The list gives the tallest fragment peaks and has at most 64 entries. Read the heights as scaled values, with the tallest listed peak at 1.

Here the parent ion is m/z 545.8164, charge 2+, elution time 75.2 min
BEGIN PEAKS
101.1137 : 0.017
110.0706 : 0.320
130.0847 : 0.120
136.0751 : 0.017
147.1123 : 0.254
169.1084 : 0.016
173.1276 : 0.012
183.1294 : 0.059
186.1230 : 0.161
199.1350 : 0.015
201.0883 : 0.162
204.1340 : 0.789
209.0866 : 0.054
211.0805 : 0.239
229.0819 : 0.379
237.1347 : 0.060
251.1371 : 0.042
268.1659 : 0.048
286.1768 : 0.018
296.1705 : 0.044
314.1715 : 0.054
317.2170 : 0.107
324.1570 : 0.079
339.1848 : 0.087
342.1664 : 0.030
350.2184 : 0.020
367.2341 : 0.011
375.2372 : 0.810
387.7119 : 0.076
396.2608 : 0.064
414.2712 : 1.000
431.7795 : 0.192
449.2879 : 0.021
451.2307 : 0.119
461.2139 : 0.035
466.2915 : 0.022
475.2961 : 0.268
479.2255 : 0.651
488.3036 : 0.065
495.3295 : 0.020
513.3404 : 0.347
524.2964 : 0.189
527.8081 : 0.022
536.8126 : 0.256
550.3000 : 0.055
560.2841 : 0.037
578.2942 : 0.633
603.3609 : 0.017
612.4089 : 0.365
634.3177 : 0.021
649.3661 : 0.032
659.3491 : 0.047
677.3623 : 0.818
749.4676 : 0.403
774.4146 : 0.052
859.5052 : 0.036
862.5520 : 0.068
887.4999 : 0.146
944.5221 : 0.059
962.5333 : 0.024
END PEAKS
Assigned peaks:
y1 147.1123
y2 204.1340
y3 317.2170
y4 414.2712
y5 513.3404
y6 612.4089
y7 749.4676
y7++ 375.2372
y8 862.5520
y8++ 431.7795
y9++ 475.2961
b2 229.0819
b3 342.1664
b4 479.2255
b5 578.2942
b6 677.3623
b6++ 339.1848
b7 774.4146
b7++ 387.7119
b8 887.4999
b9 944.5221
y1-NH3 130.0847
y2-H2O 186.1230
y4-H2O 396.2608
y9-H2O++ 466.2915
b3-H2O 324.1570
b4-H2O 461.2139
b5-H2O 560.2841
b6-H2O 659.3491
a2 201.0883
a3 314.1715
a4 451.2307
a5 550.3000
a6 649.3661
a8 859.5052
parent-H2O++ 536.8126
int HV 237.1347
int PLG 268.1659
int LHV 350.2184
int VPLG 367.2341
int LHVV 449.2879
H immonium 110.0706
First choice: [Delta:H(2)C(2)]-DSLHVVPLGK
Confidence in the match: 0.45
Lower-ranked matches: [Delta:H(2)C(2)]-DSLHVVPIGK (confidence 0.45); something else (confidence 0.10)
These differ only by I and L, which have the same mass.
Neutral mass: 1089.618 Da

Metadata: The specimen is from Heligmosomoides polygyrus bakeri. Conditions of this sample: material: excretory-secretory products; time: L4 stage (6 days post infection). Enzyme: trypsin. The peptides were measured on LTQ Orbitrap Elite.